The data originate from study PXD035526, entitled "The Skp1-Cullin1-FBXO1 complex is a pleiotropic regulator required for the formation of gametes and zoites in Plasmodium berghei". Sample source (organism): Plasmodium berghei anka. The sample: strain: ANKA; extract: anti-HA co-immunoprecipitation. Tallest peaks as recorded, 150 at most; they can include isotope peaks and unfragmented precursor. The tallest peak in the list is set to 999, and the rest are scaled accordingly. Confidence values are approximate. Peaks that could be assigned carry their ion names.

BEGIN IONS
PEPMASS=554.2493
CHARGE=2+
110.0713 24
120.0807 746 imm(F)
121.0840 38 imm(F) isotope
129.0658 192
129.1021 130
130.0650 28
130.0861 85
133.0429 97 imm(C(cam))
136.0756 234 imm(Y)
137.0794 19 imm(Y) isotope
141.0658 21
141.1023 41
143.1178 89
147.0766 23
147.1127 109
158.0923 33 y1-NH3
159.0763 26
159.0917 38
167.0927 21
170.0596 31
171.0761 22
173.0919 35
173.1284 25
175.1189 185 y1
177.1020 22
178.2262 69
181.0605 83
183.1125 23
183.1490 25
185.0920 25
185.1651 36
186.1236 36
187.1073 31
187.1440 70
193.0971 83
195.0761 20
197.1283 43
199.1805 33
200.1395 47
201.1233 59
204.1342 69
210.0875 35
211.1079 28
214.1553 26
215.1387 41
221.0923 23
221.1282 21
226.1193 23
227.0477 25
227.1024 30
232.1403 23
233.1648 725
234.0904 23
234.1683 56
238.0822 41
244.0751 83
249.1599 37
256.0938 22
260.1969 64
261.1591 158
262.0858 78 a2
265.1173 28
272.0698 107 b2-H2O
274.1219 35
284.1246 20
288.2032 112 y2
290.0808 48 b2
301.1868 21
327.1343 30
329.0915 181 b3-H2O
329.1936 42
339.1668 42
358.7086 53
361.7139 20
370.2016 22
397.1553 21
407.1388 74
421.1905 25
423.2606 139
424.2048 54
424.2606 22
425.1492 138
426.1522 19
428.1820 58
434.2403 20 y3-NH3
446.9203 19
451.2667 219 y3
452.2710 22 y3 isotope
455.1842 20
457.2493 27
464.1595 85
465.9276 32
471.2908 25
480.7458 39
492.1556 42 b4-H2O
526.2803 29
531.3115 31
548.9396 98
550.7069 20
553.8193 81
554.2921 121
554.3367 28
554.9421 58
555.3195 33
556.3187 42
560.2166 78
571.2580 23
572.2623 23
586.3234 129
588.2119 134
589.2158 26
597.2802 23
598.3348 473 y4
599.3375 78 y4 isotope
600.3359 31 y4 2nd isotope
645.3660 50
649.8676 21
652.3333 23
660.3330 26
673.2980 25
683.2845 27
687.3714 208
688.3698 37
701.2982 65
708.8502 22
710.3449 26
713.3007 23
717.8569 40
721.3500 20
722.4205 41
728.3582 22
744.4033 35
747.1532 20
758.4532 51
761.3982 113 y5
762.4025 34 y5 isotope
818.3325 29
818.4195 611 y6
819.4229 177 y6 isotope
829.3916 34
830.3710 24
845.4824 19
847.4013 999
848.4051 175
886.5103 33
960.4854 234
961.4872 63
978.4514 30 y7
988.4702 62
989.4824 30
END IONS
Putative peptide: EC[+57.0215]GYFYLR [near certain]
Theoretical neutral mass: 1106.4855 Da; Share of listed intensity explained: 32%; Bonds covered: 7 of 7; Precursor neutral mass: 1106.484 Da; Order not fixed by the main ion series: none